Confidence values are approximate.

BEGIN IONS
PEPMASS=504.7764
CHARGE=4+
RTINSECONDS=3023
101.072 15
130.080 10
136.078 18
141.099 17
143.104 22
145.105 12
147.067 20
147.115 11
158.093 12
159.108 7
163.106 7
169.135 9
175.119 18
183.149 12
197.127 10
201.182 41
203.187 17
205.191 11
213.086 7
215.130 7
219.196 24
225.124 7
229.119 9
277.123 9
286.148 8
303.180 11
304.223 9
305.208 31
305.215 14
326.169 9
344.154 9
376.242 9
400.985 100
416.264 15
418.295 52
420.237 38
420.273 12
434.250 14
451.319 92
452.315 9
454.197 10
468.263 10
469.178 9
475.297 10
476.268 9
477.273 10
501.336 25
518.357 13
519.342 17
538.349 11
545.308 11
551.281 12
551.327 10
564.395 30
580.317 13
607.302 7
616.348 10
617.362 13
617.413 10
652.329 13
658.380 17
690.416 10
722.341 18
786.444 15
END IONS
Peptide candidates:
1. (itraq8)-DMTSEQLDDILK(itraq8): 90%
Modifications: an iTRAQ 8-plex tag on the N-terminus and an iTRAQ 8-plex tag on K12; Error: +2.9 ppm; Protein: Sodium/potassium-transporting ATPase subunit alpha-1 (ATP1A1, P05023); Neutral mass: 2015.076 Da
Matched peaks: 101.072 = immonium Q; 305.215 = intact tag; 420.237 = b1; 451.319 = y1; 551.281 = b2; 652.329 = b3

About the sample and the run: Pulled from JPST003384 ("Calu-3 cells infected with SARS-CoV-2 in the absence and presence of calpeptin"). The sample originates from Homo sapiens. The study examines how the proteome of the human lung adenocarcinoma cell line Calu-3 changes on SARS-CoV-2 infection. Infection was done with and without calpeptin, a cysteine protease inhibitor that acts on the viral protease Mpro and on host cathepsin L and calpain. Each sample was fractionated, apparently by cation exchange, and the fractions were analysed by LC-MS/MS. Conditions of this sample: strain: Calu-3; material: cells. Enzyme: trypsin. The spectra were recorded on TripleTOF 5600.